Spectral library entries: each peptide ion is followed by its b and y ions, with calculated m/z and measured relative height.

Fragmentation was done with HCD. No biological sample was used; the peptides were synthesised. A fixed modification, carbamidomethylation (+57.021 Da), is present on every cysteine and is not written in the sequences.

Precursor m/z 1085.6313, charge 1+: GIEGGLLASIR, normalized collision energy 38
| 171.113 | 170 | b2+
| 175.119 | 999 | y1+
| 288.203 | 190 | y2+
| 300.155 | 100 | b3+
| 357.177 | 290 | b4+
| 375.235 | 170 | y3+
| 414.198 | 519 | b5+
| 446.272 | 160 | y4+
| 527.282 | 390 | b6+
| 559.356 | 110 | y5+
| 640.366 | 80 | b7+
| 672.440 | 50 | y6+
| 711.404 | 50 | b8+
| 729.462 | 50 | y7+
| 786.483 | 709 | y8+
| 798.436 | 20 | b9+
| 915.526 | 40 | y9+
| 1028.610 | 20 | y10+

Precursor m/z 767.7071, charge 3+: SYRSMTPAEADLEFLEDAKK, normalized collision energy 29
| 147.113 | 90 | y1+
| 275.208 | 50 | y2+
| 346.245 | 130 | y3+
| 363.666 | 20 | b6++
| 407.204 | 40 | b3+
| 412.192 | 150 | b7++
| 425.737 | 60 | y7++
| 447.711 | 200 | b8++
| 461.272 | 130 | y4+
| 490.258 | 60 | y8++
| 512.232 | 430 | b9++
| 546.800 | 140 | y9++
| 547.750 | 150 | b10++
| 590.314 | 290 | y5+
| 604.314 | 60 | y10++
| 605.264 | 420 | b11++
| 625.276 | 120 | b5+
| 639.832 | 100 | y11++
| 661.806 | 120 | b12++
| 703.398 | 380 | y6+
| 726.324 | 999 | b6+
| 788.399 | 110 | y14++
| 799.861 | 40 | b14++
| 850.467 | 719 | y7+
| 856.403 | 10 | b15++
| 894.414 | 390 | b8+
| 979.509 | 629 | y8+
| 1023.456 | 300 | b9+
| 1092.594 | 210 | y9+
| 1094.494 | 130 | b10+
| 1207.620 | 260 | y10+
| 1209.521 | 529 | b11+
| 1278.658 | 180 | y11+
| 1322.604 | 60 | b12+
| 1407.700 | 50 | y12+
| 1451.647 | 70 | b13+
| 1478.737 | 10 | y13+

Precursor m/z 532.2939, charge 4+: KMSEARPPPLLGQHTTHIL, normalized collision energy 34
| 132.102 | 620 | y1+
| 245.186 | 999 | y2+
| 260.143 | 276 | b2+
| 347.175 | 69 | b3+
| 361.203 | 448 | y6++
| 382.245 | 207 | y3+
| 400.708 | 276 | b7++
| 449.234 | 413 | b8++
| 453.743 | 241 | y8++
| 475.273 | 103 | y13+++
| 476.217 | 69 | b4+
| 483.293 | 138 | y4+
| 497.761 | 172 | b9++
| 510.285 | 103 | y9++
| 514.945 | 138 | b14+++
| 548.628 | 138 | b15+++
| 550.986 | 241 | y15+++
| 554.303 | 792 | b10++
| 582.310 | 207 | b16+++
| 584.340 | 344 | y5+
| 610.845 | 276 | b11++
| 615.354 | 69 | y11++
| 623.011 | 792 | y17+++
| 627.997 | 482 | b17+++
| 639.355 | 241 | b12++
| 663.880 | 138 | y12++
| 666.691 | 723 | y18+++
| 703.385 | 620 | b13++
| 712.406 | 207 | y13++
| 721.399 | 344 | y6+
| 771.914 | 172 | b14++
| 800.408 | 276 | b7+
| 822.438 | 138 | b15++
| 849.458 | 103 | y7+
| 872.962 | 172 | b16++
| 906.479 | 207 | y8+
| 934.013 | 103 | y17++
| 1019.563 | 103 | y9+

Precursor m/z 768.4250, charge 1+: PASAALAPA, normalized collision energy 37
| 169.097 | 360 | b2+
| 187.108 | 200 | y2+
| 256.129 | 609 | b3+
| 258.145 | 40 | y3+
| 327.166 | 599 | b4+
| 398.203 | 999 | b5+
| 511.287 | 250 | b6+
| 582.325 | 40 | b7+

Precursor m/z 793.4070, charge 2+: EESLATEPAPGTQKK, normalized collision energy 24
| 147.113 | 40 | y1+
| 259.092 | 60 | b2+
| 275.208 | 40 | y2+
| 346.124 | 90 | b3+
| 403.266 | 20 | y3+
| 459.209 | 60 | b4+
| 528.788 | 20 | y10++
| 530.246 | 120 | b5+
| 561.336 | 20 | y5+
| 564.306 | 60 | y11++
| 620.848 | 90 | y12++
| 631.293 | 70 | b6+
| 658.388 | 330 | y6+
| 664.364 | 280 | y13++
| 728.886 | 50 | y14++
| 729.425 | 20 | y7+
| 760.336 | 140 | b7+
| 826.478 | 999 | y8+
| 928.426 | 70 | b9+
| 955.521 | 180 | y9+
| 1056.568 | 400 | y10+
| 1127.605 | 240 | y11+
| 1240.690 | 30 | y12+
| 1311.606 | 10 | b13+
| 1327.722 | 40 | y13+
| 1439.701 | 10 | b14+

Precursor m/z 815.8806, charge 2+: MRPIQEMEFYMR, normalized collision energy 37
| 175.119 | 905 | y1+
| 288.149 | 547 | b2+
| 508.239 | 113 | b8++
| 616.291 | 396 | y4+
| 626.344 | 94 | b5+
| 750.360 | 94 | y11++
| 755.387 | 264 | b6+
| 876.374 | 302 | y6+
| 886.427 | 113 | b7+
| 1005.417 | 189 | y7+
| 1015.470 | 565 | b8+
| 1133.475 | 415 | y8+
| 1162.538 | 226 | b9+
| 1246.559 | 170 | y9+
| 1325.602 | 189 | b10+
| 1343.612 | 999 | y10+

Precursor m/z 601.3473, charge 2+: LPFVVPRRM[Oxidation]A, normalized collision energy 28
| 211.144 | 220 | b2+
| 358.213 | 240 | b3+
| 457.281 | 210 | b4+
| 483.306 | 240 | b8++
| 496.279 | 260 | y8++
| 544.805 | 999 | y9++
| 556.349 | 639 | b5+
| 556.823 | 470 | b9++
| 646.345 | 230 | y5+
| 844.482 | 140 | y7+
| 991.551 | 170 | y8+

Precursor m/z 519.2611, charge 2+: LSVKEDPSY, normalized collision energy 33
| 182.081 | 999 | y1+
| 201.123 | 220 | b2+
| 269.113 | 150 | y2+
| 336.682 | 50 | b6++
| 366.166 | 210 | y3+
| 385.208 | 50 | b7++
| 428.287 | 30 | b4+
| 428.724 | 20 | b8++
| 481.193 | 60 | y4+
| 557.329 | 80 | b5+
| 672.356 | 579 | b6+
| 738.330 | 170 | y6+
| 769.409 | 100 | b7+
| 837.399 | 280 | y7+
| 856.441 | 320 | b8+
| 924.431 | 320 | y8+

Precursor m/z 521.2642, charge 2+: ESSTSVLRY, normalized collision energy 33
| 182.081 | 210 | y1+
| 217.082 | 100 | b2+
| 338.182 | 200 | y2+
| 413.227 | 20 | y7++
| 451.266 | 589 | y3+
| 550.335 | 430 | y4+
| 637.367 | 999 | y5+
| 738.414 | 350 | y6+
| 825.446 | 450 | y7+
| 912.479 | 90 | y8+

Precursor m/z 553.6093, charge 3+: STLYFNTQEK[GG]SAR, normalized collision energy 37
| 175.119 | 719 | y1+
| 189.087 | 559 | b2+
| 246.156 | 160 | y2+
| 333.188 | 689 | y3+
| 465.234 | 60 | b4+
| 467.241 | 160 | y7++
| 575.326 | 789 | y4+
| 597.797 | 70 | y9++
| 704.369 | 999 | y5+
| 832.427 | 809 | y6+
| 933.475 | 819 | y7+
| 1047.518 | 839 | y8+
| 1194.586 | 340 | y9+